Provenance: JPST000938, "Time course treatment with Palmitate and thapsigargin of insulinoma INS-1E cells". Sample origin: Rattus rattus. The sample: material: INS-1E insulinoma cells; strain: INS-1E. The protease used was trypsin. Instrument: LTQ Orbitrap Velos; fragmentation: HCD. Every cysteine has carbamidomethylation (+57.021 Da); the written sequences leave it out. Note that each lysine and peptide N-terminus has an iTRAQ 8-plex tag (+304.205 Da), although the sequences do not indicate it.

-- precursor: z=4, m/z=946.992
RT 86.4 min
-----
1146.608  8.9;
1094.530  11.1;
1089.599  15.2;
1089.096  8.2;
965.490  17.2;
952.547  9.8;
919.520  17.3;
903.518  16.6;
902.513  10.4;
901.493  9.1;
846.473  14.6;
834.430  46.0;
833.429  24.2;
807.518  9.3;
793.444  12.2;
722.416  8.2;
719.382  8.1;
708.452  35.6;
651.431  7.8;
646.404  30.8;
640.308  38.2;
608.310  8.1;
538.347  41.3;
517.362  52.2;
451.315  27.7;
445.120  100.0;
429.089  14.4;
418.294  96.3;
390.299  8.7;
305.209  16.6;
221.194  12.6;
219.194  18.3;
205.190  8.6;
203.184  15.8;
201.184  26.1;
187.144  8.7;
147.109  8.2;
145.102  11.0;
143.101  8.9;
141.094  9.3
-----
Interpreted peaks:
- y1 +K, 451.315
- y2 +S, 538.347
- y3 +L, 651.431
- y4 +G, 708.452
- y5 +V, 807.518
- y10++, 722.416
- y12++ +FT, 846.473
- y14++ +VL, 952.547
- y17++ +GTD, 1089.096
- y18++ +D, 1146.608
- b1 +I, 418.294
- b2 +V, 517.362
- b3 +E, 646.404
- b4 +M(+15.99), 793.444
- b6 +GD, 965.490
- b7 +E, 1094.530
- b6-CH4SO, 901.493
- a1, 390.299
- whole tag, 305.209
- y17++ iso1, 1089.599
Possible sequences:
* IVEM(+15.99)GDENATLDGTDVLFTGREFFVGLSK (high, 99%)
Modified residues: oxidation on M4
Chemical formula: C154[13C]14H266N40[15N]2O54S
Theoretical neutral mass: 3783.9491 Da
Explained intensity: 52%
Bond coverage: 16 of 28
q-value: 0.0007
Neutral mass: 3783.939 Da